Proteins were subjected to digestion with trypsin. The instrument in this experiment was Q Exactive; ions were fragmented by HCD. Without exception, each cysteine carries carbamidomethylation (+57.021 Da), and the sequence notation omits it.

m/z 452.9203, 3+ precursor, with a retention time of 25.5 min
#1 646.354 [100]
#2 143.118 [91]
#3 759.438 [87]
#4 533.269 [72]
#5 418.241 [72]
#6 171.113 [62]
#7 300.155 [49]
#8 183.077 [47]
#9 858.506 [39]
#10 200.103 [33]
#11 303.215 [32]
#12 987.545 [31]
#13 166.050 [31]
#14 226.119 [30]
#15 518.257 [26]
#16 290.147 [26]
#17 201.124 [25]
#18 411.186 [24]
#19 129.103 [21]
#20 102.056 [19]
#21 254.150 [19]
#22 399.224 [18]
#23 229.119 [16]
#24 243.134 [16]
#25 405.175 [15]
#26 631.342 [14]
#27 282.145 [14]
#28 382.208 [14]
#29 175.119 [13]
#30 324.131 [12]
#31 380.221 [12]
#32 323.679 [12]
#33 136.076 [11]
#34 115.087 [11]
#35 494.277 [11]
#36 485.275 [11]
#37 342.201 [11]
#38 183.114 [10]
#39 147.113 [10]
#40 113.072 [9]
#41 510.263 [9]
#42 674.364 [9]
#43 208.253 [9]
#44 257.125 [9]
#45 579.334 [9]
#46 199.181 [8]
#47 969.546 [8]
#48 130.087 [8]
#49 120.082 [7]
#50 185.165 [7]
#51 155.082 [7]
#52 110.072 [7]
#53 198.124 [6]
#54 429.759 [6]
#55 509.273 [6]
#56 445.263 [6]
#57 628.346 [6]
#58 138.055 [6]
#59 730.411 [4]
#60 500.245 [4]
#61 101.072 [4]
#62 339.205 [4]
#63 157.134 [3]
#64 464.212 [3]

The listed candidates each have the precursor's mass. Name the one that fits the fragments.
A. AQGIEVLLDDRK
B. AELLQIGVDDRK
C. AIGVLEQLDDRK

Choice A (AQGIEVLLDDRK). Series b and y, matched ions: 15 for A, 4 for B and 6 for C.

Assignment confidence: 99%
Fragment annotation:
immonium Q	101.07
immonium E	102.06
y1-H2O	129.10
y1-NH3	130.09
internal GI-CO	143.12
y1	147.11
internal GI	171.11
b2-NH3	183.08
b2	200.10
internal EV-CO	201.12
internal EV	229.12
internal IE	243.13
b3	257.13
internal GIE-H2O	282.15
internal GIE	300.16
y2	303.22
y5++	323.68
internal IEV	342.20
y6++	380.22
internal GIEV	399.22
y3	418.24
y7++	429.76
y8-H2O++	485.28
y8++	494.28
internal LDDR	500.25
y4	533.27
y10++	579.33
y5-H2O	628.35
y5	646.35
y6	759.44
y7	858.51
y8-H2O	969.55
y8	987.55